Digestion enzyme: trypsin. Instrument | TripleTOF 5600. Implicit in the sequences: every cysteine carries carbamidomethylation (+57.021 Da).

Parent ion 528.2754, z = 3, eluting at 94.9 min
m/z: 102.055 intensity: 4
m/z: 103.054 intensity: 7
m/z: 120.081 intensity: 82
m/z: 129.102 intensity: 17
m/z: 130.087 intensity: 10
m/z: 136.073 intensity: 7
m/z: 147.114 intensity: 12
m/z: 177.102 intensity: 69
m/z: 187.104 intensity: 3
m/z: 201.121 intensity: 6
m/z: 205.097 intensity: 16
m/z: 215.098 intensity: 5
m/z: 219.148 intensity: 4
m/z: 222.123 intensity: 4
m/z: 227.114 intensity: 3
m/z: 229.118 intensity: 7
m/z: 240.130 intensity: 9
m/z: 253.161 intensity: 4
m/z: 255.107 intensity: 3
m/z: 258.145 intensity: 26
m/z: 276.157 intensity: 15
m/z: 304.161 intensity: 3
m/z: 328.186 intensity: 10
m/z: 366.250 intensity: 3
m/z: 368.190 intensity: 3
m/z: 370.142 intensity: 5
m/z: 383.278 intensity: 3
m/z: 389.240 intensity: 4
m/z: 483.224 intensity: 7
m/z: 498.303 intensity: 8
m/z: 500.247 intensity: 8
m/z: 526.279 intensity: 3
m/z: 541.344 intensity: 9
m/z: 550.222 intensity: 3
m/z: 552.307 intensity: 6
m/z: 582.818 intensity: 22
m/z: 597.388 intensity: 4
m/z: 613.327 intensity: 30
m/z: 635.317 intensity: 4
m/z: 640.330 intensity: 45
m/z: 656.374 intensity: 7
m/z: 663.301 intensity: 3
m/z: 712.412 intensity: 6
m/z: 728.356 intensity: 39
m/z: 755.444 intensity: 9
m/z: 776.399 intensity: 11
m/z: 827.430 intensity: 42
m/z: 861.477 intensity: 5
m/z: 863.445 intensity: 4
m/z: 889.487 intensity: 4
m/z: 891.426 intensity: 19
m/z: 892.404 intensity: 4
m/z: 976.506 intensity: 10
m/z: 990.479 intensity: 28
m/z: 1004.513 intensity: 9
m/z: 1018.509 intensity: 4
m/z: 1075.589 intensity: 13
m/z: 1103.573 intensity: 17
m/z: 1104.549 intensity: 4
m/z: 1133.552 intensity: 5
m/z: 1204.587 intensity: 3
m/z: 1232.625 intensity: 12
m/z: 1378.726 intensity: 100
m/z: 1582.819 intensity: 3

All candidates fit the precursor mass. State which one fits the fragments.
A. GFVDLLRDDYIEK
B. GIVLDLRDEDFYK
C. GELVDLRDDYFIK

Selected: A, GFVDLLRDDYIEK. Matching the b and y ions to the spectrum gives 10 for A, 1 for B and 1 for C.

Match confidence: almost certain
Ion assignments: 1378.726 [y11]; 120.081 [F immonium]; 177.102 [a2]; 640.330 [y10^2]; 258.145 [y2-18]; 582.818 [y9^2]; 129.102 [y1-18]; 205.097 [b2]; 276.157 [y2]; 147.114 [y1]; 130.087 [y1-17]; 328.186 [int. VDL]; 498.303 [int. DLLR]; 500.247 [int. LRDD]; 229.118 [int. DL]; 136.073 [Y immonium]; 552.307 [y4]; 389.240 [y3]; 102.055 [E immonium]; 304.161 [b3]; 526.279 [y8^2]; 383.278 [int. LLR]; 1582.819 [p]